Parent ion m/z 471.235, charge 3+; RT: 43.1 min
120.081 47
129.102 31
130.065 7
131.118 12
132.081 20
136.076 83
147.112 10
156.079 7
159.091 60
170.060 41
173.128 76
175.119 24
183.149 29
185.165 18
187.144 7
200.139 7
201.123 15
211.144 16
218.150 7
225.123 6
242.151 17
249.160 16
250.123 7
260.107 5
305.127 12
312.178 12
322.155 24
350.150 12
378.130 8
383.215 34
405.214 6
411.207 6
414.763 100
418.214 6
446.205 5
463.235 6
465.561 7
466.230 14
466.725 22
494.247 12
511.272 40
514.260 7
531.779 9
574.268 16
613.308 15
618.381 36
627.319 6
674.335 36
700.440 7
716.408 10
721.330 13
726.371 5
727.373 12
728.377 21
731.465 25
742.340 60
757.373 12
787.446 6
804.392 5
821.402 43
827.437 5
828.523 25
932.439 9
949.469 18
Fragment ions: 175.119 y1, 312.178 y2, 383.215 y3, 511.272 y4, 674.335 y5, 821.402 y6, 411.207 y6(2+), 949.469 y7, 531.779 y8(2+), 613.308 y9(2+), 350.150 b2, 463.235 b3, 494.247 y4-NH3, 932.439 y7-NH3, 466.725 y7-NH3(2+), 574.268 b4-NH3, 721.330 b5-NH3, 322.155 a2, 465.561 precursor-NH3(3+), 242.151 LQ internal, 405.214 YLQ internal, 120.081 imm F, 136.076 imm Y, 159.091 imm W
Proposed peptide: WYLQFYQAHR
P(correct): 0.99
Other candidates: none
PTMs: none; Molecular formula: C69H90N18O15; Explained intensity: 44%; Bond coverage: 9 of 9

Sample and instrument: Origin (species): Scophthalmus maximus. Digestion of the proteins employed trypsin. Precursors were fragmented using HCD; instrument: Q Exactive HF.